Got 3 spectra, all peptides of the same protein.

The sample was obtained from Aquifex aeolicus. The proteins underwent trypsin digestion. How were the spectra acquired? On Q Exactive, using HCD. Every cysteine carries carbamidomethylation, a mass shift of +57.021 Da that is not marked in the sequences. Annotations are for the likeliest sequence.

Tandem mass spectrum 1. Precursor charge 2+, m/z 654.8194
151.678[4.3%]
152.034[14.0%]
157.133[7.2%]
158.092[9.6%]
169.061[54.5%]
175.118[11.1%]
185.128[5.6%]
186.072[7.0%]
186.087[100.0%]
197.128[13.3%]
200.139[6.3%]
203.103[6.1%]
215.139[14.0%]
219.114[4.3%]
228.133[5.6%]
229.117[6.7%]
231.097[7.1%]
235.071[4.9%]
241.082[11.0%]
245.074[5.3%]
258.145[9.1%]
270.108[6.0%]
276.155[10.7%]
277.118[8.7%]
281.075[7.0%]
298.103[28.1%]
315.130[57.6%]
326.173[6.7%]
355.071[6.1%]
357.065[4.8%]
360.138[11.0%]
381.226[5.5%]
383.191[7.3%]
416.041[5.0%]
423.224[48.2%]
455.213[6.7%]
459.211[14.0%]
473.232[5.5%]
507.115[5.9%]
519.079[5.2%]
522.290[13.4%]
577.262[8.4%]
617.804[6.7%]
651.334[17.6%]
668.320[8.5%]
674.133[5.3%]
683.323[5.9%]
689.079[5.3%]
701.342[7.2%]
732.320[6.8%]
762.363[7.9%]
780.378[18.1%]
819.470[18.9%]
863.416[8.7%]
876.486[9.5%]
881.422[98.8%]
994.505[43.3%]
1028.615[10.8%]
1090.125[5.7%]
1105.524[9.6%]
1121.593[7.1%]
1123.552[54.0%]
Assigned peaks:
m/z 158.092: a2
m/z 169.061: b2-NH3
m/z 186.087: b2
m/z 197.128: int. IT-H2O
m/z 203.103: int. TE-CO
m/z 215.139: int. IT
m/z 229.117: int. EV
m/z 231.097: int. TE
m/z 258.145: y2-H2O
m/z 276.155: y2
m/z 277.118: int. FE
m/z 298.103: b3-NH3
m/z 315.130: b3
m/z 326.173: y5^2
m/z 360.138: int. TEE
m/z 423.224: y3
m/z 459.211: int. TEEV
m/z 522.290: y4
m/z 651.334: y5
m/z 762.363: y6-H2O
m/z 780.378: y6
m/z 863.416: y7-H2O
m/z 881.422: y7
m/z 994.505: y8
m/z 1123.552: y9
Call: GQEITEEVFEK
Certainty: near certain

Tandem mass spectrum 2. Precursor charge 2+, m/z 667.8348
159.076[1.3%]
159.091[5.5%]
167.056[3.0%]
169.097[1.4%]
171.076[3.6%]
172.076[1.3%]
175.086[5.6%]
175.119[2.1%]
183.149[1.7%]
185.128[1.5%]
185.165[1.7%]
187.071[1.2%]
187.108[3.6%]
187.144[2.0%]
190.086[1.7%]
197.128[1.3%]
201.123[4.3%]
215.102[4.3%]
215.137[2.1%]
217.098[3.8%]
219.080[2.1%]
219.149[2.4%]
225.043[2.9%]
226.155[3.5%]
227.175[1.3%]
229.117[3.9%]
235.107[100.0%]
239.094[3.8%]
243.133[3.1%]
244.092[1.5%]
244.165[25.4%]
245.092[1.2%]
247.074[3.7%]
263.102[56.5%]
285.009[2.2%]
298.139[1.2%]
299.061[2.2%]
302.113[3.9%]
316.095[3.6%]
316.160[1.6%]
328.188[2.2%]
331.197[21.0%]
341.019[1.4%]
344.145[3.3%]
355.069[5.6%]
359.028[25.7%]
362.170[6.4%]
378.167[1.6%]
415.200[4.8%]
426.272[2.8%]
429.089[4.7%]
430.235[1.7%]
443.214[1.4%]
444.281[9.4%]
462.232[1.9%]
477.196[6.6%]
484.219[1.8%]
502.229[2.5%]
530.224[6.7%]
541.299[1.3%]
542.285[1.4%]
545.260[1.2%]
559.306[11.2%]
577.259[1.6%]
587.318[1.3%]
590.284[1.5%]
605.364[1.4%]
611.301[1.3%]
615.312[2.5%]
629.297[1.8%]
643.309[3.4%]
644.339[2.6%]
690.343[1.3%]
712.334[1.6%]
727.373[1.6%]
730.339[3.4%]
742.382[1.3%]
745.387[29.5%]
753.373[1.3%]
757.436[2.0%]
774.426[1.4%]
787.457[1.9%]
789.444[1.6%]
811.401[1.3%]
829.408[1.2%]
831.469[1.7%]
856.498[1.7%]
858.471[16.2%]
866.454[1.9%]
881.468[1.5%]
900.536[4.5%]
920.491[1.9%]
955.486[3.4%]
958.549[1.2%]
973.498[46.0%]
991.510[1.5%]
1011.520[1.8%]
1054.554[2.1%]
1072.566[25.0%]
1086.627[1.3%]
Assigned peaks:
m/z 159.091: immonium W
m/z 187.108: int. VD-CO
m/z 201.123: int. LS
m/z 215.102: int. VD
m/z 226.155: y2-H2O
m/z 229.117: int. DL
m/z 235.107: a2
m/z 244.165: y2
m/z 245.092: b2-H2O
m/z 263.102: b2
m/z 302.113: int. WD
m/z 328.188: int. VDL
m/z 331.197: y3
m/z 362.170: b3
m/z 415.200: int. DLW
m/z 426.272: y4-H2O
m/z 444.281: y4
m/z 477.196: b4
m/z 502.229: int. WDLS
m/z 530.224: int. DLWD
m/z 541.299: y5-H2O
m/z 542.285: y5-NH3
m/z 559.306: y5
m/z 590.284: b5
m/z 727.373: y6-H2O
m/z 745.387: y6
m/z 858.471: y7
m/z 955.486: y8-H2O
m/z 973.498: y8
m/z 1054.554: y9-H2O
m/z 1072.566: y9
Call: DFVDLWDLSPK
Certainty: near certain

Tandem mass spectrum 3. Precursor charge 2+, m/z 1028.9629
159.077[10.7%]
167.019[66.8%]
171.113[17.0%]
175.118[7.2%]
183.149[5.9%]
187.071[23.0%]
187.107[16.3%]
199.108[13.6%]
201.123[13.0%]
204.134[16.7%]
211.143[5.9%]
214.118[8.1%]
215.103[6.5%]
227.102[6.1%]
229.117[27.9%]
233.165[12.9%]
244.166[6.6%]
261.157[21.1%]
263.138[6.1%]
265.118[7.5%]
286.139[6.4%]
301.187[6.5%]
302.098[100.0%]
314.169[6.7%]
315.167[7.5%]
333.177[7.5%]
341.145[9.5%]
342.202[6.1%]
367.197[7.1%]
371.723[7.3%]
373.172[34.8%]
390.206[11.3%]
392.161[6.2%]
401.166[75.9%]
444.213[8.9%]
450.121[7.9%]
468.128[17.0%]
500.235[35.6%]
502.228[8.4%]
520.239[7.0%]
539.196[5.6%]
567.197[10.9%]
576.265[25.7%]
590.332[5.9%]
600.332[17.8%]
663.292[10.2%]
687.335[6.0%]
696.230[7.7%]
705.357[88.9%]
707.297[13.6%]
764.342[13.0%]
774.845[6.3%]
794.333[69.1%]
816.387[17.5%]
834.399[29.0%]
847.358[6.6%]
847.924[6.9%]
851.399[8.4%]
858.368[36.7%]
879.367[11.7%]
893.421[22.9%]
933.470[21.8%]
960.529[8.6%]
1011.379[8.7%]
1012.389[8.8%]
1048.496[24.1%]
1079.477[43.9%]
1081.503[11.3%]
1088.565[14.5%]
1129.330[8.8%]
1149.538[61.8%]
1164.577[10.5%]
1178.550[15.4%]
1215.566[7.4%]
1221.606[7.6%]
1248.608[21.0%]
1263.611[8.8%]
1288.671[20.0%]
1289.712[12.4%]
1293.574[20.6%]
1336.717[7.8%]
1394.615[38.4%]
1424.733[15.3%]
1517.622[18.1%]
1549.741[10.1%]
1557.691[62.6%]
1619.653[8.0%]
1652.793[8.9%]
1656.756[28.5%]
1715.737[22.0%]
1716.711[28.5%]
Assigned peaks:
m/z 159.077: a2
m/z 187.071: b2
m/z 187.107: int. VS
m/z 215.103: int. DV
m/z 261.157: y2
m/z 263.138: int. VY
m/z 265.118: int. YT
m/z 286.139: int. ADV
m/z 302.098: b3
m/z 314.169: int. DVV
m/z 373.172: y3-NH3
m/z 390.206: y3
m/z 401.166: b4
m/z 500.235: b5
m/z 502.228: int. TDVW
m/z 576.265: y5
m/z 663.292: b6
m/z 707.297: y6
m/z 764.342: b7
m/z 794.333: y7
m/z 879.367: b8
m/z 1079.477: y9
m/z 1178.550: y10
m/z 1263.611: b11
m/z 1293.574: y11
m/z 1394.615: y12
m/z 1557.691: y13
m/z 1656.756: y14
Call: DADVVYTDVWVSMGEENK
Certainty: near certain

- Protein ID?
  Ornithine carbamoyltransferase (argF, O67607).

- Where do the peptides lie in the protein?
  DFVDLWDLSPK (4-14), DADVVYTDVWVSMGEENK (217-234), GQEITEEVFEK (267-277).

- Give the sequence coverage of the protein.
  Of the 306 residues in the protein, the peptides cover 40, or 13%.